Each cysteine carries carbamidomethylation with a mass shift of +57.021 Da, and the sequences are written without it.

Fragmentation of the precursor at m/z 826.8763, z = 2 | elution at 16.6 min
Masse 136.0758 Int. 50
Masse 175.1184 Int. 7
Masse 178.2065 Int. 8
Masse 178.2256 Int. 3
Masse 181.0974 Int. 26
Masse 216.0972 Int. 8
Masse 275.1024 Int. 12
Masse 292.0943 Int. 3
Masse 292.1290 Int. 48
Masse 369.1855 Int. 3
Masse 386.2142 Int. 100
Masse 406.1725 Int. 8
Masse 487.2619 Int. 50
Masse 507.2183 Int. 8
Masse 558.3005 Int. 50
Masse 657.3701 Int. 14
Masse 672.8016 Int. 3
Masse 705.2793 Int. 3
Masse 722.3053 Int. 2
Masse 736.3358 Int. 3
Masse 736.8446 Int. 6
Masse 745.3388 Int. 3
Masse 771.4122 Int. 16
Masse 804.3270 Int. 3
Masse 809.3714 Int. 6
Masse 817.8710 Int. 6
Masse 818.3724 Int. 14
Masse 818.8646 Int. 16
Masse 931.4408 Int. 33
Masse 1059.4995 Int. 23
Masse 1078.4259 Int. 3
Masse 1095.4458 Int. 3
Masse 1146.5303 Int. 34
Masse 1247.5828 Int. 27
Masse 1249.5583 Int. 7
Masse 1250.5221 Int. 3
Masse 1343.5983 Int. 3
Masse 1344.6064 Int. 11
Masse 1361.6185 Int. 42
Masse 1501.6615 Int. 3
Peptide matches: {"YQNTSQCNVATPNR": "almost certain"}
Molecular formula: C66H105N23O25S; Monoisotopic mass: 1651.7373 Da; Error: +0.5 ppm; Backbone bonds with an ion: 12 of 13; Residues the ladder does not order: P12-N13
Fragment assignments: 136.08 = imm Y; 175.12 = y1; 216.10 = internal-NT; 275.10 = b2-NH3; 292.13 = b2; 369.19 = y3-NH3; 386.21 = y3; 406.17 = b3; 487.26 = y4; 507.22 = b4; 558.30 = y5; 657.37 = y6; 672.80 = y12-NH3++; 705.28 = b6-NH3; 722.31 = b6; 736.34 = y13-H2O++; 745.34 = y13++; 771.41 = y7; 817.87 = p-H2O++; 818.37 = p-NH3++; 818.86 = p-NH3++ 13C; 931.44 = y8; 1059.50 = y9; 1078.43 = b9-NH3; 1095.45 = b9; 1146.53 = y10; 1247.58 = y11; 1250.52 = b11-NH3; 1343.60 = y12-H2O; 1344.61 = y12-NH3; 1361.62 = y12

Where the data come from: Sample conditions: run type: standard; material: synthetic tryptic peptide pool. These are HCD spectra acquired on Orbitrap Fusion ETD. The sample consists of synthetic peptides.